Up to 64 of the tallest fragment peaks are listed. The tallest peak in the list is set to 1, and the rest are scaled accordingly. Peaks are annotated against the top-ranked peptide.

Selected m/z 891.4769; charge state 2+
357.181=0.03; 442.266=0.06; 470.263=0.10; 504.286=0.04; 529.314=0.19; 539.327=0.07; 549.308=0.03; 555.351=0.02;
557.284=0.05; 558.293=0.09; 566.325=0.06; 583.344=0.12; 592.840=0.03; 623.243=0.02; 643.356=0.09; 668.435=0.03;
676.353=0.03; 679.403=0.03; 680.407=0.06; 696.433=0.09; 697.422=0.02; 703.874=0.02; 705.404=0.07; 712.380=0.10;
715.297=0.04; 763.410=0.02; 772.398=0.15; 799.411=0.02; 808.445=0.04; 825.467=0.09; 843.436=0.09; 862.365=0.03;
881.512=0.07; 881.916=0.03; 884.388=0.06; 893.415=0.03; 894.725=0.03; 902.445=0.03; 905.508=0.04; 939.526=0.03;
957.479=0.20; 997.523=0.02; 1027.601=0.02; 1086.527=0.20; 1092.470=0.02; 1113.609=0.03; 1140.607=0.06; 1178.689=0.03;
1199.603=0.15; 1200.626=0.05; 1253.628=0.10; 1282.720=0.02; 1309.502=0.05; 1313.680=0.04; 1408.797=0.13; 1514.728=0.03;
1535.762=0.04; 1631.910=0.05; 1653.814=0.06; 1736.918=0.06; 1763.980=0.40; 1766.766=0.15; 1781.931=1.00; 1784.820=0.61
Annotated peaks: b3 = 357.18, a4 = 442.27, b4 = 470.26, y5 = 529.31, a5 = 555.35, b5-17 = 566.33, b5 = 583.34, y6 = 643.36, a6 = 668.44, b6-17 = 679.40, b6 = 696.43, y7 = 772.40, b7-17 = 808.45, b7 = 825.47, y8 = 843.44, b8 = 939.53, y9 = 957.48, y10 = 1086.53, y11 = 1199.60, b11 = 1253.63
Best candidate: LENLLLENAENPGSLR
Certainty: confident, 99%
Modifications: none
Formula: C76H128N22O27
Theoretical neutral mass: 1780.9319 Da
Precursor mass error: +4.1 ppm
Intensity explained: 33%
Bonds covered: 9 of 15
Precursor neutral mass: 1780.939 Da

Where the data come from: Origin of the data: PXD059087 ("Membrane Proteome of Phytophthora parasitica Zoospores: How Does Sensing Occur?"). Organism: Phytophthora nicotianae. The protease here was trypsin. Which instrument? timsTOF Pro.